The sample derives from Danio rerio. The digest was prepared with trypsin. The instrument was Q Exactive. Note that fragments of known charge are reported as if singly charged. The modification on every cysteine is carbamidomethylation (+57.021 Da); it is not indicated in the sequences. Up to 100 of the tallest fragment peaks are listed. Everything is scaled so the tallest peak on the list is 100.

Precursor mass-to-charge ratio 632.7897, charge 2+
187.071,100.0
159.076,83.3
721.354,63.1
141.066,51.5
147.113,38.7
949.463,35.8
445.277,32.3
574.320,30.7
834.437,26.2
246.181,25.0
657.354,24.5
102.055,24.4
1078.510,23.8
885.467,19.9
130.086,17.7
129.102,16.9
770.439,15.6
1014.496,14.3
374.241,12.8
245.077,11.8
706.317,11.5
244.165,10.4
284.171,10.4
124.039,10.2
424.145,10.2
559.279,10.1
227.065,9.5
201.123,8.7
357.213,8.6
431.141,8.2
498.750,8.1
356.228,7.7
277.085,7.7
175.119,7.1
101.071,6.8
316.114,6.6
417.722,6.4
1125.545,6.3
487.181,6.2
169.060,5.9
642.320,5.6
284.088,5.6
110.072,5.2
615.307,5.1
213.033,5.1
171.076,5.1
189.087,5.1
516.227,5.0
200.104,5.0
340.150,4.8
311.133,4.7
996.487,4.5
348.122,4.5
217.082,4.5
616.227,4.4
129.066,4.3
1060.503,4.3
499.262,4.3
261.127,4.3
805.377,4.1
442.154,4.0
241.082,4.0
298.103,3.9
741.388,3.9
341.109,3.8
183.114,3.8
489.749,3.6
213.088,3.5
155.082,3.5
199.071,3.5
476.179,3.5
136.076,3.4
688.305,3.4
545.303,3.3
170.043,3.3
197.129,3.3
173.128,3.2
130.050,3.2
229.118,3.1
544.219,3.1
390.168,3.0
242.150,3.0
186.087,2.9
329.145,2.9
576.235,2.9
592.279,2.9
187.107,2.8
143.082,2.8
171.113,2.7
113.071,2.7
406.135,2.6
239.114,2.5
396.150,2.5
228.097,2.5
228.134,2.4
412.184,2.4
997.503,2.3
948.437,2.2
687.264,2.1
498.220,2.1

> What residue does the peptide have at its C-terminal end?
K (lysine).

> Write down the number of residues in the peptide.
It contains 11 residues.

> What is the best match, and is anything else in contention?
  GEEDLM[Oxidation]EAQVK (almost certain, 99%)

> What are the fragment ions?
187.07 is b2+, 159.08 is a2+, 721.35 is y6+, 147.11 is y1+, 949.46 is y8+, 445.28 is y4+, 574.32 is y5+, 834.44 is y7+, 246.18 is y2+, 657.35 is y6-CH4SO+, 102.06 is Imm-E, 1078.51 is y9+, 885.47 is y8-CH4SO+, 130.09 is y1-NH3+, 129.10 is y1-H2O+, 770.44 is y7-CH4SO+, 374.24 is y3+, 245.08 is int(ED), 227.07 is int(ED-H2O), 201.12 is int(DL-CO), 357.21 is y3-NH3+, 431.14 is b4+, 356.23 is y3-H2O+, 277.09 is int(M[Oxidation]E), 101.07 is Imm-Q, 316.11 is b3+, 417.72 is y7++, 169.06 is b2-H2O+, 516.23 is a5+, 200.10 is int(AQ), 311.13 is int(EAQ-H2O), 348.12 is int(M[Oxidation]EA), 217.08 is int(ED-CO), 1060.50 is y9-H2O+, 261.13 is int(LM[Oxidation]), 298.10 is b3-H2O+, 476.18 is int(M[Oxidation]EAQ), 229.12 is int(DL), 544.22 is b5+, 390.17 is int(LM[Oxidation]E), 329.15 is int(EAQ), 228.13 is int(QV)

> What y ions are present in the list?
y1, y2, y3, y4, y5, y6, y7, y8 and y9.